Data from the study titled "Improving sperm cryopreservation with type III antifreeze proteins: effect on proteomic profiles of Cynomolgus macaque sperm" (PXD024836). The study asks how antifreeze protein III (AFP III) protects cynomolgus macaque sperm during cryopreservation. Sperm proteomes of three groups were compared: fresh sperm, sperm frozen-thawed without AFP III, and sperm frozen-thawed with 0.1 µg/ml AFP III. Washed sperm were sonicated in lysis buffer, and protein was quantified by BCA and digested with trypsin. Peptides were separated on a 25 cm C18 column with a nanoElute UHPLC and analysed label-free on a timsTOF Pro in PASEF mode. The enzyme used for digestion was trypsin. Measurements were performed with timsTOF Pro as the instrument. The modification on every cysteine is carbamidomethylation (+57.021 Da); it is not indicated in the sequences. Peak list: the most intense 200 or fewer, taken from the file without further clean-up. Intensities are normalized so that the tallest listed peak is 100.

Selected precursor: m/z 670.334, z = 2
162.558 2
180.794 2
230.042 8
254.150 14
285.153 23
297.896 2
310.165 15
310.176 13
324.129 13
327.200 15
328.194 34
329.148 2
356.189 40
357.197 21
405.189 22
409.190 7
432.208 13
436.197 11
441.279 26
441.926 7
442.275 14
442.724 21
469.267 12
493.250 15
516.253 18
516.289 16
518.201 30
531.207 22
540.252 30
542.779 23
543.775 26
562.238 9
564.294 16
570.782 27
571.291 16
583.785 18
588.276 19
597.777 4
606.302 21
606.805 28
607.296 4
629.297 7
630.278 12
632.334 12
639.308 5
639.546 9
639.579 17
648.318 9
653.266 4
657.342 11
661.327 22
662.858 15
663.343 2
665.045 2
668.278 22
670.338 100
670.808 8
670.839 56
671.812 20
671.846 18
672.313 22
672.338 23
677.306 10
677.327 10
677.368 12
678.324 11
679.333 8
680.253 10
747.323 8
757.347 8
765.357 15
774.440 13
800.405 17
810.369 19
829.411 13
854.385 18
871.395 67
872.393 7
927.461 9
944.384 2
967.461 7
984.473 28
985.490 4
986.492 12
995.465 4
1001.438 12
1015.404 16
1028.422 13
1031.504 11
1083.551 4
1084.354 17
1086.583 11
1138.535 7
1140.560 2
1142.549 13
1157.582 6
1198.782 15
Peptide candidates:
- GAAGVLGHHTEYK - 99%
Modified residues: none
Formula: C59H90N18O18
Calculated monoisotopic mass: 1338.6680 Da
Share of listed intensity explained: 30%
Bond coverage: 8 of 12
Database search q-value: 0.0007
Precursor neutral mass: 1338.653 Da
Order not shown by the fragments: G1-A2, G7-H8, T10-E11, Y12-K13
Assignments: 310.176 = y(2) +YK; 540.252 = y(4) +TE; 677.327 = y(5) +H; 871.395 = y(7) +GH; 436.197 = y(7)++; 984.473 = y(8) +L; 1083.551 = y(9) +V; 1140.560 = y(10) +G; 570.782 = y(10)++; 606.302 = y(11)++ +A; 356.189 = b(5); 469.267 = b(6) +L; 663.343 = b(8) +GH; 800.405 = b(9) +H; 854.385 = y(7)-NH3; 967.461 = y(8)-NH3; 588.276 = b(12)-H2O++; 328.194 = a(5); 441.279 = a(6); 661.327 = prec-H2O++; 327.200 = internal-GVLG; 606.805 = y(11)++ isotope; 872.393 = y(7) isotope